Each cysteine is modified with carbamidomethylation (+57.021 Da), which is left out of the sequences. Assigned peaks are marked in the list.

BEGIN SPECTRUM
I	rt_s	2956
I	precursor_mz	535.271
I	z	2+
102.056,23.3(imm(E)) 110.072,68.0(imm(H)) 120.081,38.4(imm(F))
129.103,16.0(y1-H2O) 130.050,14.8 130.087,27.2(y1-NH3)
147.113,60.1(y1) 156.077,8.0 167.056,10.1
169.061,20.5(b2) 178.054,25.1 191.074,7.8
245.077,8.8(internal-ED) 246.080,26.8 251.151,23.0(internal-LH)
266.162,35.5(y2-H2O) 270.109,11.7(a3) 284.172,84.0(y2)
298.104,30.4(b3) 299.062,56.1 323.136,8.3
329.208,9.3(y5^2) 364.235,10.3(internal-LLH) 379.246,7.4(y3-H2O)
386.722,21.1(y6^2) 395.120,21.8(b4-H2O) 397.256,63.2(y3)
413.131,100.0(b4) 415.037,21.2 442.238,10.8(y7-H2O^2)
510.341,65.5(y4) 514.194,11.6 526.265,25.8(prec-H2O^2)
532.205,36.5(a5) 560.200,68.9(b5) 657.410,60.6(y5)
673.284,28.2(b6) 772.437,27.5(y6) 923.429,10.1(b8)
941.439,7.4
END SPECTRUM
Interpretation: (pyro)-QGEDFLLHK
Estimated confidence: very high
Modifications: cyclisation to pyroglutamate on the N-terminus | Monoisotopic mass: 1068.5240 Da | Explained intensity: 84% | Measured neutral mass: 1068.527 Da

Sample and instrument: The sample derives from Homo sapiens. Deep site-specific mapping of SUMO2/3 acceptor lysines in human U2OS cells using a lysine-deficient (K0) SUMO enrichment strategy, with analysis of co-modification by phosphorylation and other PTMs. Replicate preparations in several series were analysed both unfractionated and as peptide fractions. The enzyme used for digestion was trypsin. Dissociation method: HCD.